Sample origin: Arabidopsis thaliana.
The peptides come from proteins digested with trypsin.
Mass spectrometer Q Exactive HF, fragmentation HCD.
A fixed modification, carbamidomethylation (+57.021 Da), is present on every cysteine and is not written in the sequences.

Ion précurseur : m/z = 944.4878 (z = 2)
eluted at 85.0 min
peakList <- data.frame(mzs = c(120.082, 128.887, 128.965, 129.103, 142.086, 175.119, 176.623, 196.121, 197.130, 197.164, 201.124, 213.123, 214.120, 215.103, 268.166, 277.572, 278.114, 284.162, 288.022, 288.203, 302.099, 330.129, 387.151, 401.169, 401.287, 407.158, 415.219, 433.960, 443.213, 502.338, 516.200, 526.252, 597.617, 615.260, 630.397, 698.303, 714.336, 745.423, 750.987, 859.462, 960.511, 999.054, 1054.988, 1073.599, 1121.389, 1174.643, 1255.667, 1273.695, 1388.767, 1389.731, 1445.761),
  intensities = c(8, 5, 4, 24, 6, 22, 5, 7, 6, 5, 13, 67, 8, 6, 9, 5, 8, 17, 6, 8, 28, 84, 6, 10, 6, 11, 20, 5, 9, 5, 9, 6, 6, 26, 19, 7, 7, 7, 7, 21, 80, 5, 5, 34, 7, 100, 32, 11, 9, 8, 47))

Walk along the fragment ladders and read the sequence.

The precursor ion at m/z 944.4878 carries charge 2+, so its neutral mass is 1886.961 Da.

y ladder, read from the C-terminal end, beginning with water plus a proton (19.018):
y1 175.119: +156.101 = R
y2 288.203: +113.084 = L/I
y3 401.287: +113.084 = L/I
y4 502.338: +101.051 = T
y ion 630.397: +128.059 = possibly Q, or A + G (order not shown)
y ion 745.423: +115.026 = D
y ion 859.462: +114.039 = N
y ion 960.511: +101.049 = T
y ion 1073.599: +113.088 = L/I
y ion 1174.643: +101.044 = T
y ion 1445.761: +271.118 = possibly D + R (order not shown)
From: last y ion; to: whole peptide (MH+); difference: 442.21 = a gap that this step does not resolve

The b ladder begins at 1.007 (a proton) and is read from the N-terminus:
b2 215.103: +214.096 = possibly D + V (order not shown)
b3 330.129: +115.026 = D
b4 443.213: +113.084 = L/I
b6 615.260: +172.047 = possibly D + G (order not shown)
b7 714.336: +99.076 = V

Combined: {214.096}DL{172.047}VTLTND{128.059}TLLR. These steps give only the mass of each gap. Mass does not tell L from I, so L stands for either.

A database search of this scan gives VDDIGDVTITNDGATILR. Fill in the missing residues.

VD accounts for the 214.096 gap (calc. 214.095).
GD accounts for the 172.047 gap (calc. 172.048).
GA accounts for the 128.059 gap (calc. 128.059).
Its calculated mass is 1886.959 Da, and the precursor gives 1886.961.

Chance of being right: 0.99
Peak identities: 1174.643 = y11+; 330.129 = b3+; 960.511 = y9+; 1445.761 = y14+; 1073.599 = y10+; 615.260 = b6+; 175.119 = y1+; 859.462 = y8+; 415.219 = a4+; 630.397 = y6+; 201.124 = int(VT); 401.169 = int(DDIG); 443.213 = b4+; 288.203 = y2+; 745.423 = y7+; 714.336 = b7+; 401.287 = y3+; 215.103 = b2+; 502.338 = y4+